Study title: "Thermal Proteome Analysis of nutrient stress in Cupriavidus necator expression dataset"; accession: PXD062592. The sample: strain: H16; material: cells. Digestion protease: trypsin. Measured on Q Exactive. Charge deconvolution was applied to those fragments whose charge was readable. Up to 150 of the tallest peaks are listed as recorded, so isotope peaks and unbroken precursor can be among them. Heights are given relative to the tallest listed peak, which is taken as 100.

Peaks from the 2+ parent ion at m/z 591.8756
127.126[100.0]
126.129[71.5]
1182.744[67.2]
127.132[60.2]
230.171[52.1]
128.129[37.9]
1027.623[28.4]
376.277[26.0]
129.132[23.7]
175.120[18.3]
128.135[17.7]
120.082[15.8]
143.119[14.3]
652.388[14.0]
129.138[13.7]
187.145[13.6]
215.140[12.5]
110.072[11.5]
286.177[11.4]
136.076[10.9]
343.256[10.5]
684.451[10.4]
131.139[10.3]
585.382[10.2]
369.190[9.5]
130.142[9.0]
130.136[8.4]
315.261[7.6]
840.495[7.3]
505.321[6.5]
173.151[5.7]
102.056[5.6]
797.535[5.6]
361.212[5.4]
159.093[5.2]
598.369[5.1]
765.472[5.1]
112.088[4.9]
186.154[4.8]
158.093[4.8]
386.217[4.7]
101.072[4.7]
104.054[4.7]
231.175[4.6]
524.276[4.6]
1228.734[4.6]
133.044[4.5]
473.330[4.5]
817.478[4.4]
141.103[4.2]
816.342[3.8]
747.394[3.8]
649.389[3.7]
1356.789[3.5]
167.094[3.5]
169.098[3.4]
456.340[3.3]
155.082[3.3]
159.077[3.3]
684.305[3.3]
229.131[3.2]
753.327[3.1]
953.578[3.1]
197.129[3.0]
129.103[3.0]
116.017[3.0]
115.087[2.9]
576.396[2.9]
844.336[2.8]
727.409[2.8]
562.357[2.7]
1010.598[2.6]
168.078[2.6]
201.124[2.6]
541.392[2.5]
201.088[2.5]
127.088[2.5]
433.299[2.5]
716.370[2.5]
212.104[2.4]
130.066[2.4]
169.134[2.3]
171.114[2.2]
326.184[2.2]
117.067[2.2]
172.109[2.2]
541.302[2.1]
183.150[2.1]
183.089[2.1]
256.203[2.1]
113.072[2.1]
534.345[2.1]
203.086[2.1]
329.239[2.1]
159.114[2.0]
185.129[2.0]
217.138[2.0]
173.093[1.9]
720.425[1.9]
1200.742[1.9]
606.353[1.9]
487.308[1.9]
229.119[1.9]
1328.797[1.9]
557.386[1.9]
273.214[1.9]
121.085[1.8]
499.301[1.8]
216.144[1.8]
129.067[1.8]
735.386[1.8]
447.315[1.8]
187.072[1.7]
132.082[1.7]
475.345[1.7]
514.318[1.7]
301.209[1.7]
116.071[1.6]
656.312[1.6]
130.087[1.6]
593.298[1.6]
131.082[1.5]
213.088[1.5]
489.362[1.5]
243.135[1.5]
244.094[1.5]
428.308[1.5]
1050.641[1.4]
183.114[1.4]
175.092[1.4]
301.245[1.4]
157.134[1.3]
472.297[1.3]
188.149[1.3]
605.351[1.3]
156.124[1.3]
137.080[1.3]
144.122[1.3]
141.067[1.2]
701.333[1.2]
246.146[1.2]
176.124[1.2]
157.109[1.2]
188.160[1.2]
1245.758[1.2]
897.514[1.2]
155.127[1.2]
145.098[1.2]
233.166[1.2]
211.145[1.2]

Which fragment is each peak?
ion	m/z
y1	175.120
y4	386.217
y5	499.301
y6	598.369
y7	727.409
y8	840.495
b1	343.256
b2	456.340
b3	585.382
b4	684.451
b5	797.535
y1-H2O	157.109
y1-NH3	158.093
y4-NH3	369.190
a1	315.261
a3	557.386
precursor	1182.744
Imm-E	102.056
Imm-R-NH3	112.088
whole tag	230.171
tag reporter	126.129
tag reporter	127.126
tag reporter	127.132
tag reporter	128.129
tag reporter	128.135
tag reporter	129.132
tag reporter	129.138
tag reporter	130.136
tag reporter	130.142
tag reporter	131.139
y1 iso1	176.124
whole tag iso1	231.175

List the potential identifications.
(+229.16)-LLEVLPGGR - 99%